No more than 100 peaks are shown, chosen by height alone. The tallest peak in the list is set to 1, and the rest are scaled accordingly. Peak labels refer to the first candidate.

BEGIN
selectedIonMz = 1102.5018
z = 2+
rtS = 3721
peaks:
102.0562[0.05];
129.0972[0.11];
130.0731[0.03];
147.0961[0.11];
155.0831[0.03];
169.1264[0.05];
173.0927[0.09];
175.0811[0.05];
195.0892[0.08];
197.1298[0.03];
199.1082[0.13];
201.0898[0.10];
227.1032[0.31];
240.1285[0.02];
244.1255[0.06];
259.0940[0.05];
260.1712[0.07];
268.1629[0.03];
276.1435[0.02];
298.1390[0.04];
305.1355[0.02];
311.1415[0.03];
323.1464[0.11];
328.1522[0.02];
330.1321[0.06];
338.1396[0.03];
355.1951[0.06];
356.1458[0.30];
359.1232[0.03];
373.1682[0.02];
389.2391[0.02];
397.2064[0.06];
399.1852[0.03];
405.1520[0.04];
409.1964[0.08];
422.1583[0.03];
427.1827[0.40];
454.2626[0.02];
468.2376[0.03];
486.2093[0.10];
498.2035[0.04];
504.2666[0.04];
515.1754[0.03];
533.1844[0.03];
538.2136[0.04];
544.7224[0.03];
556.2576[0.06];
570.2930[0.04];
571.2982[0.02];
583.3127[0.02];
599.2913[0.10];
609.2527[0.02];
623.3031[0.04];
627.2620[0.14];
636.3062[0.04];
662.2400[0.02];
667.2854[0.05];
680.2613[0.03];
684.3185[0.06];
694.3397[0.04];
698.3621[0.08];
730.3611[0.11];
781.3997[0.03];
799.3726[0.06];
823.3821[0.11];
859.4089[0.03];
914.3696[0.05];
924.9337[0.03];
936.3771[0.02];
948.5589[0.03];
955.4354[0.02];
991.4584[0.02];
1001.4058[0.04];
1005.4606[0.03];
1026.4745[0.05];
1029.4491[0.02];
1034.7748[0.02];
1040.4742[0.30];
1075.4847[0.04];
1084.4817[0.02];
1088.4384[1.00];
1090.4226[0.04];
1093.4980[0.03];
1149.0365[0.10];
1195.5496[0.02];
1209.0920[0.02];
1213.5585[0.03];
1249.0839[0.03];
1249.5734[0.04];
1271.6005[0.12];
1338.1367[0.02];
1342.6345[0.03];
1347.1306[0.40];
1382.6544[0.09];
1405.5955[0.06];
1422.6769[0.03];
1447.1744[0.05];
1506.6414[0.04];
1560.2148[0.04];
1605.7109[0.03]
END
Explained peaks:
m/z 102.0562: immonium E
m/z 195.0892: b(2)
m/z 305.1355: b(3)-H2O
m/z 323.1464: b(3)
m/z 389.2391: y(3)
m/z 486.2093: b(4)
m/z 570.2930: b(10)++
m/z 571.2982: a(5)
m/z 599.2913: b(5)
m/z 667.2854: y(5)
m/z 698.3621: b(6)
m/z 781.3997: b(7)-H2O
m/z 936.3771: y(8)
m/z 1005.4606: y(17)++
m/z 1029.4491: b(18)++
m/z 1093.4980: prec-H2O++
m/z 1405.5955: y(12)
m/z 1506.6414: y(13)
m/z 1605.7109: y(14)
First choice: GHQYIVTPDKEGPDC(mmts)ELEK, probability 0.90
Modified residues: methylthio (MMTS) blocking on C15
Calculated mass: 2202.9926 Da
Share of listed intensity explained: 13%
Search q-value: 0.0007
Residues the ladder does not order: G1-H2, P8-K10, G12-D14, C15-E16, L17-E18

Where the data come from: Sample origin: Solanum tuberosum. Sample conditions: material: tuber tissue. The digesting enzyme was trypsin. The instrument in this experiment was Q Exactive.